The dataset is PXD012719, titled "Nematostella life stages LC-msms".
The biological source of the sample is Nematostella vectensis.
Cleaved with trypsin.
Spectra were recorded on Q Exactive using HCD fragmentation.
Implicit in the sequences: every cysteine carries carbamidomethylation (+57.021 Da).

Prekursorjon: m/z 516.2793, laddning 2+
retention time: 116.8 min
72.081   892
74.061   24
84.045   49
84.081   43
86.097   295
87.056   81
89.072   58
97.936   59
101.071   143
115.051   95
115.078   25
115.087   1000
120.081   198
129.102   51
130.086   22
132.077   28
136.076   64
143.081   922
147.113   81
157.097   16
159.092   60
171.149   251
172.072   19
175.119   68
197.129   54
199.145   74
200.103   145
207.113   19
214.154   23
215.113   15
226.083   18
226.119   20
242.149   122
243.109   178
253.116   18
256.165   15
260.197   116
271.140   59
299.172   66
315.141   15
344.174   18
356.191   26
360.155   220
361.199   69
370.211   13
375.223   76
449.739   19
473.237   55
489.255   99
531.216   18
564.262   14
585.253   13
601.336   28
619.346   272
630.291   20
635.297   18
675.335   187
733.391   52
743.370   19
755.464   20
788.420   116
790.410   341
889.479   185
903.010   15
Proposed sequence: (carb)-VVGNPFDLK
Match confidence: 90%
Runners-up: nothing close
Theoretical neutral mass: 1030.5447 Da
Bonds covered: 7 of 8
Source protein: Aldehyde dehydrogenase domain-containing protein (NEMVEDRAFT_v1g179476, A7RLS5)
Position in protein: 353-361
Matched peaks:
147.113,y1
260.197,y2
375.223,y3
619.346,y5
733.391,y6
790.410,y7
889.479,y8
143.081,b1
242.149,b2
299.172,b3
129.102,y1-18
130.086,y1-17
601.336,y5-18
115.087,a1
214.154,a2
157.097,int VG
172.072,int GN
271.140,int VGN
360.155,int PFD
473.237,int PFDL
72.081,V immonium
84.081,K-17 immonium
86.097,L/I immonium
87.056,N immonium
120.081,F immonium